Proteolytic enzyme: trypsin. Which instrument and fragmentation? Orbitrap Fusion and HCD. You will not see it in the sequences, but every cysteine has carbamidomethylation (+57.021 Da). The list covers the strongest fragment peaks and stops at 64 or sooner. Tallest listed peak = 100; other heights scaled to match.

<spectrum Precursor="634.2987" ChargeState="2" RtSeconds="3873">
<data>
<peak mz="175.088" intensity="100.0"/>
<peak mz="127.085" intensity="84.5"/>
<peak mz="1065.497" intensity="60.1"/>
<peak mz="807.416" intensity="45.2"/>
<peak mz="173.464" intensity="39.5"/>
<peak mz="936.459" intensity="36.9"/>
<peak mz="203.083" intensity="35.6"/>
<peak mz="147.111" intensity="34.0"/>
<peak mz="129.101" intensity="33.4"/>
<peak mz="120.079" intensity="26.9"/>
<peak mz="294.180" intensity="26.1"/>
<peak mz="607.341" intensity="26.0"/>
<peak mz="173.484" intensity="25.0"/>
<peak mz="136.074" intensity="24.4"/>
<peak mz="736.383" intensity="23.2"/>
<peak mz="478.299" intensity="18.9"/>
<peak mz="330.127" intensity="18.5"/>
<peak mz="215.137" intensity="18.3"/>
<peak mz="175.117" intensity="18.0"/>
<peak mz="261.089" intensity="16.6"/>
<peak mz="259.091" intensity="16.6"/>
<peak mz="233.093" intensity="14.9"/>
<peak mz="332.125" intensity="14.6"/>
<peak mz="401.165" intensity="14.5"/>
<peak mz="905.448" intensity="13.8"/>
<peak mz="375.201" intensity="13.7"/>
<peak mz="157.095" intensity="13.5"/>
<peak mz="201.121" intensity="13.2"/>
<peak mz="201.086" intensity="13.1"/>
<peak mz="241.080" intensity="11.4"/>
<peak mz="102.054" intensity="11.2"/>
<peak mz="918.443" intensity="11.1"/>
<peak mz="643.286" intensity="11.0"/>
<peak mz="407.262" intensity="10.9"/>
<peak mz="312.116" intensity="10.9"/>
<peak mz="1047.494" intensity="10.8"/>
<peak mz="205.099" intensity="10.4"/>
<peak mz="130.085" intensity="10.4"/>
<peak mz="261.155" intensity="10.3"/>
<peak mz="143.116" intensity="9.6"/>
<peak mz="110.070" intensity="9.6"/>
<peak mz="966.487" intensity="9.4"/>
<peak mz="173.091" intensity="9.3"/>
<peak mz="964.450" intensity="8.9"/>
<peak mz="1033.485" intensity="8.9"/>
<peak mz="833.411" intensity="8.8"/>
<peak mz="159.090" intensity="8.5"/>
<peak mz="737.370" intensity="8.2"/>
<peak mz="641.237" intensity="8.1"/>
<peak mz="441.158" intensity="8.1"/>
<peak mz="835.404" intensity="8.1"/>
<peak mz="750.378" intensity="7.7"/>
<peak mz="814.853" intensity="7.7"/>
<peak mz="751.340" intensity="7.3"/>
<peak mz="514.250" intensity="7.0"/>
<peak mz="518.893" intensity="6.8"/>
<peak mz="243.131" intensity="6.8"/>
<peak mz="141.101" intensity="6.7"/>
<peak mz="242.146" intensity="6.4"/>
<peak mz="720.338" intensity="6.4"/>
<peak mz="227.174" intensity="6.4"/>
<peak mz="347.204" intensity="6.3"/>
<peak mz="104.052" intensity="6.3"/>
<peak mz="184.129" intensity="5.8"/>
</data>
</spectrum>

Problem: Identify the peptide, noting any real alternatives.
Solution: {"AMEEAEEALFK": "very strong"}

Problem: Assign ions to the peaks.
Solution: 175.088 = a(2) | 1065.497 = y(9) | 807.416 = y(7) | 936.459 = y(8) | 203.083 = b(2) | 147.111 = y(1) | 129.101 = y(1)-H2O | 120.079 = immonium F | 294.180 = y(2) | 607.341 = y(5) | 736.383 = y(6) | 478.299 = y(4) | 330.127 = int EEA | 261.089 = int ME | 259.091 = int EE | 233.093 = int ME-CO | 332.125 = b(3) | 401.165 = int AEEA | 201.086 = int EA | 241.080 = int EE-H2O | 102.054 = immonium E | 918.443 = y(8)-H2O | 407.262 = y(3) | 312.116 = int EEA-H2O | 1047.494 = y(9)-H2O | 130.085 = y(1)-NH3 | 261.155 = int LF | 173.091 = int EA-CO | 104.052 = immonium M

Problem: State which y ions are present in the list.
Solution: y1, y2, y3, y4, y5, y6, y7, y8 and y9.